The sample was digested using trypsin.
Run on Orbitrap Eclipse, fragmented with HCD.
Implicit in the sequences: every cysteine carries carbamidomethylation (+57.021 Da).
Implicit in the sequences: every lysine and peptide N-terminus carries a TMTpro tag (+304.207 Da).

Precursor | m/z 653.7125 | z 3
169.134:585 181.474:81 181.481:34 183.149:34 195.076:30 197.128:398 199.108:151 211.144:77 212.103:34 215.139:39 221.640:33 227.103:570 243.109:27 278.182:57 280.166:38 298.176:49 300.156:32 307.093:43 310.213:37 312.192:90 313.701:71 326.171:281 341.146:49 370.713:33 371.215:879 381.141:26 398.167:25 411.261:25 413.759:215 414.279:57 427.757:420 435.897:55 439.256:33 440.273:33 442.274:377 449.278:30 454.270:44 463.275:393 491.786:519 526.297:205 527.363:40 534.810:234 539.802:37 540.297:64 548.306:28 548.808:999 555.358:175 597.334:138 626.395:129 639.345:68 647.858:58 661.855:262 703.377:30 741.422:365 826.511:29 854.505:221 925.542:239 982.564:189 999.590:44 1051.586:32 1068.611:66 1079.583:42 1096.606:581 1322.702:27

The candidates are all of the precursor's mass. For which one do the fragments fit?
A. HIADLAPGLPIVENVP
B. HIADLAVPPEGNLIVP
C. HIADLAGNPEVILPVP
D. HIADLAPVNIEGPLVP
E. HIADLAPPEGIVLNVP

C
Matched b and y ions by option: 13 for A, 13 for B, 21 for C, 13 for D and 13 for E.

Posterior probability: 0.99
Peak labels:
| m/z | ion |
|---|---|
| 183.15 | int LP-CO |
| 197.13 | y2-H2O |
| 199.11 | int PE-CO |
| 211.14 | int LP |
| 212.10 | int NP |
| 215.14 | y2 |
| 221.64 | b1^2+ |
| 227.10 | int PE |
| 243.11 | int AGN |
| 278.18 | b2^2+ |
| 300.16 | int IAD |
| 310.21 | int LPV |
| 312.19 | y3 |
| 313.70 | b3^2+ |
| 326.17 | int PEV |
| 341.15 | int NPE |
| 371.22 | b4^2+ |
| 398.17 | int GNPE |
| 414.28 | a1 |
| 427.76 | b5^2+ |
| 439.26 | int PEVI |
| 442.27 | b1 |
| 454.27 | b6-H2O^2+ |
| 463.28 | b6^2+ |
| 491.79 | b7^2+ |
| 527.36 | a2 |
| 539.80 | b8-H2O^2+ |
| 540.30 | b8-NH3^2+ |
| 548.81 | b8^2+ |
| 555.36 | b2 |
| 597.33 | b9^2+ |
| 626.40 | b3 |
| 661.86 | b10^2+ |
| 741.42 | b4 |
| 826.51 | a5 |
| 854.51 | b5 |
| 925.54 | b6 |
| 982.56 | b7 |
| 1068.61 | a8 |
| 1079.58 | b8-NH3 |
| 1096.61 | b8 |
| 1322.70 | b10 |